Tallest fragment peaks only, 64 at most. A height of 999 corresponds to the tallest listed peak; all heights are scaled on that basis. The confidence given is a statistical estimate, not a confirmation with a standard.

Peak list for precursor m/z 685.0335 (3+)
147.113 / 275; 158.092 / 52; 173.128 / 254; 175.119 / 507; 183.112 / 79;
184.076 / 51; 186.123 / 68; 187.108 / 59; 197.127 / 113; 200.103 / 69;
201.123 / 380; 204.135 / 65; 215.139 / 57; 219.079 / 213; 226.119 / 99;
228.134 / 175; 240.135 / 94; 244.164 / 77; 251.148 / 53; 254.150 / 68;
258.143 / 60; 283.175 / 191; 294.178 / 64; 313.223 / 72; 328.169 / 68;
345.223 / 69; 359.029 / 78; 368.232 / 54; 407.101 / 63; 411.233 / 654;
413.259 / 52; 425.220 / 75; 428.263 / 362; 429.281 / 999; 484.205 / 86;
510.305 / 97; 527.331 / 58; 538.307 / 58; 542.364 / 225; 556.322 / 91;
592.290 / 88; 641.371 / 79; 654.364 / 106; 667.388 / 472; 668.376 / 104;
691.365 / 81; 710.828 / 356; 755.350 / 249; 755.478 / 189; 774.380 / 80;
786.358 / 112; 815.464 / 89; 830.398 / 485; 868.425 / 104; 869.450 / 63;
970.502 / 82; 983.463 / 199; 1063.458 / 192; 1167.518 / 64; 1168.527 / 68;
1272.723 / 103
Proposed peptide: ISVTNEHSESTLNVLPGKK (prob. 90%)
Modified residues: none; Molecular formula: C88H149N25O31; Theoretical neutral mass: 2052.0851 Da; Error: -3.1 ppm; Explained intensity: 31%; Bond coverage: 8 of 18; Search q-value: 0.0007; Protein's organism: Mus musculus; Measured neutral mass: 2052.079 Da
Annotated peaks:
m/z 147.11: y1
m/z 173.13: a2
m/z 183.11: b2-H2O
m/z 201.12: b2
m/z 283.18: int(PGK)
m/z 429.28: y4
m/z 542.36: y5
m/z 755.48: y7
m/z 868.43: b8
m/z 970.50: y18^2
m/z 1167.52: b11-H2O
m/z 1168.53: b11-NH3
m/z 1272.72: y12

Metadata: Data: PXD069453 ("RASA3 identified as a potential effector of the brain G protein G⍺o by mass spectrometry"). Species of origin: Mus musculus. Experimental condition: material: whole brain lysate immunoprecipitate; treatment: anti-Gαo IP, GDP; dose: 100 µM nucleotide; extract: gel plug in-gel tryptic digest. Digest: trypsin. The instrument in this experiment was Q Exactive Plus.